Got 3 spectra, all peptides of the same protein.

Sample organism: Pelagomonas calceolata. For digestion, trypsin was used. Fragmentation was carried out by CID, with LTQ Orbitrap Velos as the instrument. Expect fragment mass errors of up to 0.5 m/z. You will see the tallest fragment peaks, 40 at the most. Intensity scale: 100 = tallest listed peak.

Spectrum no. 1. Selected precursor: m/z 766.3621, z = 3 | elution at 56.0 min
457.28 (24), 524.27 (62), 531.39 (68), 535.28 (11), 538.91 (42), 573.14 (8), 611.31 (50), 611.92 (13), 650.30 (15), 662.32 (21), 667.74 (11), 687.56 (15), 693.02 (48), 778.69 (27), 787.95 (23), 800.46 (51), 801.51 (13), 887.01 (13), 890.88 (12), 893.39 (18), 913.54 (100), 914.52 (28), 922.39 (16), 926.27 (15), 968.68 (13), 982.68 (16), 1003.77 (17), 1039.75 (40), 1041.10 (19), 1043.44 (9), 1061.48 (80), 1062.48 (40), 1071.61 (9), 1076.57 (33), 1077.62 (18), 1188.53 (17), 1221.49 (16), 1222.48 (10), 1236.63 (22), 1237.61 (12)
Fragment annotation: 535.28 -> y4, 650.30 -> y5, 893.39 -> y7, 1061.48 -> y9, 531.39 -> y9^2, 1221.49 -> y10, 611.31 -> y10^2, 693.02 -> y11^2, 800.46 -> b6, 913.54 -> b7, 457.28 -> b7^2, 1076.57 -> b8, 538.91 -> b8^2, 1236.63 -> b9, 667.74 -> b10^2, 1043.44 -> y9-H2O, 801.51 -> b6 iso1, 914.52 -> b7 iso1, 1062.48 -> y9 iso1, 1077.62 -> b8 iso1, 1222.48 -> y10 iso1, 1237.61 -> b9 iso1
Peptide: [+229.1629]-LDDGGLIYC[+57.0215]PADQDTC[+57.0215]VR
How sure: 99%

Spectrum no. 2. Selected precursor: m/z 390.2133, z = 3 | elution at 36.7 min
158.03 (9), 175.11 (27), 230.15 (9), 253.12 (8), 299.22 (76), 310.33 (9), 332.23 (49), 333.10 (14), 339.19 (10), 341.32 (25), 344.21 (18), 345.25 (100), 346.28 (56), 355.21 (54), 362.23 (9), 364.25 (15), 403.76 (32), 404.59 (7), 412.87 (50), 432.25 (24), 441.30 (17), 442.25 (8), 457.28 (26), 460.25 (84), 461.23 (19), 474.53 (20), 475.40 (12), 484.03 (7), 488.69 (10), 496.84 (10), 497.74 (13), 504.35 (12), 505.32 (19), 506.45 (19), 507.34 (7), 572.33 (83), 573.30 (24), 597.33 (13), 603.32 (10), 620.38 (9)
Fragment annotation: 175.11 -> y1, 345.25 -> y3, 460.25 -> y4, 597.33 -> y5, 299.22 -> y5^2, 344.21 -> b1, 457.28 -> b2, 572.33 -> b3, 355.21 -> b4^2, 412.87 -> b5^2, 441.30 -> b6^2, 497.74 -> b7^2, 403.76 -> b5-H2O^2, 432.25 -> b6-H2O^2, 461.23 -> y4 iso1, 573.30 -> b3 iso1
Peptide: [+229.1629]-NLDHDGLR
How sure: 99%

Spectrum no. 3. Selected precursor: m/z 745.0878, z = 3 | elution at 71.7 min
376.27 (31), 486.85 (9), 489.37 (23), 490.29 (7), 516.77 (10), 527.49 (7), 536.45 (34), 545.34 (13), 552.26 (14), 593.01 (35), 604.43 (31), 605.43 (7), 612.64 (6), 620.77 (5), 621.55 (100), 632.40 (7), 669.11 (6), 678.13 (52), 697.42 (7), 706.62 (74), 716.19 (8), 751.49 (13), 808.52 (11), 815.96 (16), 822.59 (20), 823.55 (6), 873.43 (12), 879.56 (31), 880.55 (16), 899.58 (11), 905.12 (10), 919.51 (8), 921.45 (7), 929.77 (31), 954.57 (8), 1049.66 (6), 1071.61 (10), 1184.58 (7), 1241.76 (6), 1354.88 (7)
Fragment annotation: 376.27 -> y1, 489.37 -> y2, 604.43 -> y3, 751.49 -> y4, 822.59 -> y5, 879.56 -> y6, 1049.66 -> y8, 545.34 -> b3, 632.40 -> b4, 486.85 -> b7^2, 1071.61 -> b8, 536.45 -> b8^2, 1184.58 -> b9, 593.01 -> b9^2, 1241.76 -> b10, 621.55 -> b10^2, 1354.88 -> b11, 678.13 -> b11^2, 706.62 -> b12^2, 873.43 -> b15^2, 929.77 -> b16^2, 954.57 -> b7-H2O, 669.11 -> b11-H2O^2, 697.42 -> b12-H2O^2, 516.77 -> y8-NH3^2 or y8-H2O^2, 490.29 -> y2 iso1, 605.43 -> y3 iso1, 823.55 -> y5 iso1, 880.55 -> y6 iso1
Peptide: [+229.1629]-SEVSPDQVLGIGAFDLK[+229.1629]
How sure: 99%

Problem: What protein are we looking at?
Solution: CobW C-terminal domain-containing protein (PECAL_1P26510, A0A8J2WUK8).

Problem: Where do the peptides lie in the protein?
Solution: SEVSPDQVLGIGAFDLK (216-232), NLDHDGLR (334-341), LDDGGLIYCPADQDTCVR (404-421).

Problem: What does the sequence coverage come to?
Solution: 43 of its 432 residues (10%).